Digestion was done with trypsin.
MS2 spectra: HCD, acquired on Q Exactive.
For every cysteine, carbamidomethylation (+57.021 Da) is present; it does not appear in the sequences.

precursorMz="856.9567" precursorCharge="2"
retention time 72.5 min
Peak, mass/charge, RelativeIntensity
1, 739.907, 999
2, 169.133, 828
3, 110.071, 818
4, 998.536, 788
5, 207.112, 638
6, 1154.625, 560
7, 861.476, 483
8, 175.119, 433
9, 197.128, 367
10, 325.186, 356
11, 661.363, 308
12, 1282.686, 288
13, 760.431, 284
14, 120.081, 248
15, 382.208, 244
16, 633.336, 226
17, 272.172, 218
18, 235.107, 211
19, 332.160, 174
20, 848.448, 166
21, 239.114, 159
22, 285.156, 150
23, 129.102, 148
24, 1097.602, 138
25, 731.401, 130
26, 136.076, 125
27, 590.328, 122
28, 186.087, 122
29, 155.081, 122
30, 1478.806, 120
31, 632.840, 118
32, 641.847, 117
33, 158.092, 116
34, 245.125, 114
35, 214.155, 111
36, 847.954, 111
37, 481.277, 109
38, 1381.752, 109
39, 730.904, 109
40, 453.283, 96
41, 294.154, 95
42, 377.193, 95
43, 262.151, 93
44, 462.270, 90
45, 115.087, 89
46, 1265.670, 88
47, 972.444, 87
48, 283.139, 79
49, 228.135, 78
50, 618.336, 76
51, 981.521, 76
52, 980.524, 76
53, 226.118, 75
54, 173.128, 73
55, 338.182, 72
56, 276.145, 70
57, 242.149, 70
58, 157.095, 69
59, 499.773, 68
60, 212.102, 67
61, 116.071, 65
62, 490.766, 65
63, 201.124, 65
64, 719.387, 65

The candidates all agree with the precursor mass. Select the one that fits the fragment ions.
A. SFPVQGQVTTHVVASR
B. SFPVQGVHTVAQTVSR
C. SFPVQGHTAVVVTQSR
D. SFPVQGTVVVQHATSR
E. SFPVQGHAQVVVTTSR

B fits best.

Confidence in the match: very high, 99%
Peak assignments: imm. H (110.071) | imm. F (120.081) | GV-CO internal (129.102) | GV internal (157.095) | y1-NH3+ (158.092) | PV-CO internal (169.133) | TV-CO internal (173.128) | y1+ (175.119) | QG internal (186.087) | PV internal (197.128) | TV internal (201.124) | a2+ (207.112) | VQ internal (228.135) | b2+ (235.107) | HT internal (239.114) | y2-NH3+ (245.125) | y2+ (262.151) | VQG internal (285.156) | GVH internal (294.154) | PVQ internal (325.186) | b3+ (332.160) | VHT internal (338.182) | PVQG internal (382.208) | y4+ (462.270) | PVQGV internal (481.277) | y9-H2O++ (490.766) | y9++ (499.773) | y5+ (590.328) | PVQGVH internal (618.336) | y12-H2O++ (632.840) | y12-NH3++ (633.336) | y12++ (641.847) | y6+ (661.363) | y14-H2O++ (730.904) | y14-H2O++ iso1 (731.401) | y14++ (739.907) | y7+ (760.431) | precursor-H2O++ (847.954) | precursor-NH3++ (848.448) | y8+ (861.476) | y9-H2O+ (980.524) | y9-H2O+ iso1 (981.521) | y9+ (998.536) | y10+ (1097.602) | y11+ (1154.625) | y12-NH3+ (1265.670) | y12+ (1282.686) | y13+ (1381.752) | y14+ (1478.806)